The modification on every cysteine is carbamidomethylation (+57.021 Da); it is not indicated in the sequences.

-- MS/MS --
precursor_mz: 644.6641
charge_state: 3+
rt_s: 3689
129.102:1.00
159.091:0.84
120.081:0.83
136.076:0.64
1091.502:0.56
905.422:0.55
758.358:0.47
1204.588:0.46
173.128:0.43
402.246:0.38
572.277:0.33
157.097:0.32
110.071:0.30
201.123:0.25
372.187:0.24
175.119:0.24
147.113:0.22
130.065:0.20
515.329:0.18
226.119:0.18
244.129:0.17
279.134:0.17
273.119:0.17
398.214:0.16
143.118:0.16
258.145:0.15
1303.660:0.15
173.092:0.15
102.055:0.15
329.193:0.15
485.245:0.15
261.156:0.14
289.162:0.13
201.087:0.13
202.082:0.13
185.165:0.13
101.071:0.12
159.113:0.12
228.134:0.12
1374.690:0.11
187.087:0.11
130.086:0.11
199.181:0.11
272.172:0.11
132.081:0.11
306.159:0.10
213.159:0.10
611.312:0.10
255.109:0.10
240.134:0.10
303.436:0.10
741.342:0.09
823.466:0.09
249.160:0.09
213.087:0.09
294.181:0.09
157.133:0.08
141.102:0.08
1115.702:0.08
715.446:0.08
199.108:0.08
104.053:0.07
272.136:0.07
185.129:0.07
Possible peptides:
* VGSLNSAVLWFWSSHNK, probability 99%
Mods: none; Matched intensity: 67%; Bonds covered: 13 of 16; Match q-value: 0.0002
Fragment annotation: y1 (147.113), y2 (261.156), y3 (398.214), y4 (485.245), y5 (572.277), y6 (758.358), y7 (905.422), y8 (1091.502), y9 (1204.588), y10 (1303.660), y11 (1374.690), b2 (157.097), b3 (244.129), y1-NH3 (130.086), b3-H2O (226.119), b7-H2O (611.312), b9-H2O (823.466), a2 (129.102), internal-SL-CO (173.128), internal-VL-CO (185.165), internal-SL (201.123), internal-NS (202.082), internal-VL (213.159), internal-LN (228.134), internal-GSL-H2O (240.134), internal-NSA-H2O (255.109), internal-GSL (258.145), internal-NSA (273.119), internal-GSLN (372.187), imm H (110.071), imm F (120.081), imm W (159.091)

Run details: The sample was digested using trypsin. Instrument for these spectra: Q Exactive HF-X.